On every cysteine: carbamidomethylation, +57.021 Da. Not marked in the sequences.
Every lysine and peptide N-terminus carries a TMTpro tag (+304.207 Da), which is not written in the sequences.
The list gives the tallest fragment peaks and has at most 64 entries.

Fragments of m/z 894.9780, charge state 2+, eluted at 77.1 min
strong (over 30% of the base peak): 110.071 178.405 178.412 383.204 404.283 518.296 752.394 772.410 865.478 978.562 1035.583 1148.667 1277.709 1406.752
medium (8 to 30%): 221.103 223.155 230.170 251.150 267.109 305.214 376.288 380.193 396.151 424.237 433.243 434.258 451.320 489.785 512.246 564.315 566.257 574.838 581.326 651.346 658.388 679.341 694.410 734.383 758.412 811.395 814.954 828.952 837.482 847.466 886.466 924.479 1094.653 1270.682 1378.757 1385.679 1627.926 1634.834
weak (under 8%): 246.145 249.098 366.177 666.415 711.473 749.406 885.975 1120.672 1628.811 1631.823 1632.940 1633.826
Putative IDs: {"VCSTLLGLEEHLN": 0.99}
Modified residues: only the fixed ones; Molecular formula: C71[13C]7H130N18[15N]2O25S; Monoisotopic mass: 1787.9412 Da; Intensity explained: 65%; Protein match: Triokinase/FMN cyclase (TKFC, Q3LXA3); Residues: 381-393
Marked peaks: 110.07 = Imm-H | 223.16 = internal-HL-CO | 246.15 = y2 | 249.10 = internal-EH-H2O | 251.15 = internal-HL | 267.11 = internal-EH | 305.21 = whole tag | 366.18 = y3-NH3 | 376.29 = a1 | 380.19 = internal-EHL | 383.20 = y3 | 396.15 = internal-EEH | 404.28 = b1 | 512.25 = y4 | 564.32 = b2 | 651.35 = b3 | 734.38 = b4-H2O | 752.39 = b4 | 772.41 = b11(2+) | 811.40 = y7 | 828.95 = b12(2+) | 837.48 = a5 | 847.47 = b5-H2O | 865.48 = b5 | 885.98 = parent-H2O(2+) | 886.47 = parent-NH3(2+) | 924.48 = y8 | 978.56 = b6 | 1035.58 = b7 | 1120.67 = a8 | 1148.67 = b8 | 1277.71 = b9 | 1378.76 = a10 | 1385.68 = y12 | 1406.75 = b10

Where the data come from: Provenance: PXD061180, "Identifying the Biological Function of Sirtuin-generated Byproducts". Sampled organism(s): Homo sapiens. Digestion of the proteins employed trypsin. The mass spectrometer used was Orbitrap Fusion Lumos, with HCD as the fragmentation method.